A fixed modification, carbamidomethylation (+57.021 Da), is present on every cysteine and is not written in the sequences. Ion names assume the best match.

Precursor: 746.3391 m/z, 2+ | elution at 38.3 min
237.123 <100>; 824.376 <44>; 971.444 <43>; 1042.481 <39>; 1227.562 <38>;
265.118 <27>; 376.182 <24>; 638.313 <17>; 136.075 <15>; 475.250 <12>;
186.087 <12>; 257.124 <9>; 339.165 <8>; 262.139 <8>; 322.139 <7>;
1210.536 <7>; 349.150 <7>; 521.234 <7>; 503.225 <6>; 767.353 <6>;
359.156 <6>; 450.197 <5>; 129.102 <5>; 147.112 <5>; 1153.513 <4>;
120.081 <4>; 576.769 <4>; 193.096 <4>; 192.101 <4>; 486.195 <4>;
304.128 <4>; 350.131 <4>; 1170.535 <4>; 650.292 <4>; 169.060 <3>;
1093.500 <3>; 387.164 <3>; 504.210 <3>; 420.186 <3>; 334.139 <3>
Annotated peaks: y1 at 147.112, y2 at 262.139, y3 at 376.182, y4 at 475.250, y5 at 638.313, y6 at 767.353, y7 at 824.376, y8 at 971.444, y9 at 1042.481, y10 at 1170.535, y11 at 1227.562, b2 at 265.118, b3 at 322.139, b4 at 450.197, b5 at 521.234, y1-H2O at 129.102, y3-NH3 at 359.156, y10-NH3 at 1153.513, y10-H2O++ at 576.769, y11-NH3 at 1210.536, b3-H2O at 304.128, b5-H2O at 503.225, b5-NH3 at 504.210, b6-H2O at 650.292, a2 at 237.123, internal GQ at 186.087, internal GQA at 257.124, internal FGE at 334.139, internal YGQ at 349.150, internal GEY at 350.131, internal YGQA at 420.186, immonium F at 120.081, immonium Y at 136.075
Suggested sequence: TYGQAFGEYVNDK (prob. 99%)
Mods: none; Formula: C67H94N16O23; Calculated monoisotopic mass: 1490.6678 Da; Matched intensity: 94%; Backbone bonds with an ion: 11 of 12; Taxon: Homo sapiens; Residues whose order the peaks leave open: T1-Y2

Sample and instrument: The material is from Homo sapiens. Fragmented using HCD.